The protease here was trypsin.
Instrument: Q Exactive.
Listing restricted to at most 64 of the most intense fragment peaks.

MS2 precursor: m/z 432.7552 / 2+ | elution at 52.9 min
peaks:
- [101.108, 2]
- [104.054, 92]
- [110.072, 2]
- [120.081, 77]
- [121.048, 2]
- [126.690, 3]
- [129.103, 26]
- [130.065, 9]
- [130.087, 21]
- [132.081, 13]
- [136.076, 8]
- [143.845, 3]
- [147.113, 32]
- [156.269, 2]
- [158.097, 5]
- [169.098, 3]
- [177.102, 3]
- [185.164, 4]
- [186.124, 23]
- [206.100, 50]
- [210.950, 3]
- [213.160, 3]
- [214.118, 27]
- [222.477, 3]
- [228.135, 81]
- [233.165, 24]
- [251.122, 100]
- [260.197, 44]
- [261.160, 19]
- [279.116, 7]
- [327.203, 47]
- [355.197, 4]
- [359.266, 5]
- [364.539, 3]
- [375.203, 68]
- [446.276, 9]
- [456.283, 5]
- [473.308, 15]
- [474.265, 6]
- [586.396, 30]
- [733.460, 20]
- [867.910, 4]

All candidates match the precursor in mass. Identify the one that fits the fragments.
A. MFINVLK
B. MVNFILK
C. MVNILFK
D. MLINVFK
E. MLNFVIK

The answer is A. The b and y ion matches total 7 for A, 3 for B, 2 for C, 2 for D and 4 for E.

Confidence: very high, 99%
Fragment assignments:
m/z 101.11: imm. K
m/z 104.05: imm. M
m/z 120.08: imm. F
m/z 129.10: y1-H2O
m/z 130.09: y1-NH3
m/z 147.11: y1
m/z 185.16: internal-VL-CO
m/z 186.12: internal-NV-CO
m/z 213.16: internal-VL
m/z 214.12: internal-NV
m/z 228.14: internal-IN
m/z 233.17: internal-FI-CO
m/z 251.12: a2
m/z 260.20: y2
m/z 261.16: internal-FI
m/z 279.12: b2
m/z 327.20: internal-INV
m/z 359.27: y3
m/z 375.20: internal-FIN
m/z 456.28: y4-NH3
m/z 473.31: y4
m/z 586.40: y5
m/z 733.46: y6